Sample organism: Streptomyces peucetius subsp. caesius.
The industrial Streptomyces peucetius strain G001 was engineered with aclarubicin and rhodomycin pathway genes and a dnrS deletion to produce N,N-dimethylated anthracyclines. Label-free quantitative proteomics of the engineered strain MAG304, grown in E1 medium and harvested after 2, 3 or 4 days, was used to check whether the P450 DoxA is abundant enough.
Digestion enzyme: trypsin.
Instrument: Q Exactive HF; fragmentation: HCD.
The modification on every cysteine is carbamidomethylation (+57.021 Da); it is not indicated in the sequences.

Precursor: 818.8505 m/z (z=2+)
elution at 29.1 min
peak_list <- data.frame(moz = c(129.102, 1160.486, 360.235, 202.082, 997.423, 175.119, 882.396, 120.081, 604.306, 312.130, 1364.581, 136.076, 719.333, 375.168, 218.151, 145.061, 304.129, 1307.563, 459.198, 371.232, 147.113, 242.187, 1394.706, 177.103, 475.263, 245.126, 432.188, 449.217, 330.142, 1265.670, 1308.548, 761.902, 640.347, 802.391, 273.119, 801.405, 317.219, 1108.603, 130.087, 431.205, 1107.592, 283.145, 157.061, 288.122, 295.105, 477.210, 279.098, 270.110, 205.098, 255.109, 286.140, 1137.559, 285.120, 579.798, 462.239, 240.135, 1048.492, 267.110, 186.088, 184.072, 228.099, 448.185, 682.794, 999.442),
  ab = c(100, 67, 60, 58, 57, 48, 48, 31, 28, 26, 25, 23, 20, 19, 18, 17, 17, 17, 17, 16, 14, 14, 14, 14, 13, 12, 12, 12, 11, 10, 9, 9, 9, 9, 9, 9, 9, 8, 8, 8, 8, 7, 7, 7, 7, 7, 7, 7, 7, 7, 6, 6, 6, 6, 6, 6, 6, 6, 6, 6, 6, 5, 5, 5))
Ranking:
  SGGAGFYDYDEDGKR | high, 99%
PTMs: none
Precursor error: +3.9 ppm
Cleavages seen: 12 of 14
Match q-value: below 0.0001
Order not fixed by the main ion series: S1-G2, G13-K14
Peak labels: 175.119 [y1]; 360.235 [y3]; 475.263 [y4]; 604.306 [y5]; 719.333 [y6]; 882.396 [y7]; 997.423 [y8]; 1160.486 [y9]; 1307.563 [y10]; 1364.581 [y11]; 682.794 [y11²⁺]; 145.061 [b2]; 202.082 [b3]; 273.119 [b4]; 330.142 [b5]; 477.210 [b6]; 184.072 [b3-H2O]; 255.109 [b4-H2O]; 312.130 [b5-H2O]; 459.198 [b6-H2O]; 245.126 [a4]; 449.217 [a6]; 177.103 [internal GF-CO]; 186.088 [internal GGA]; 205.098 [internal GF]; 279.098 [internal YD]; 120.081 [F immonium]; 136.076 [Y immonium]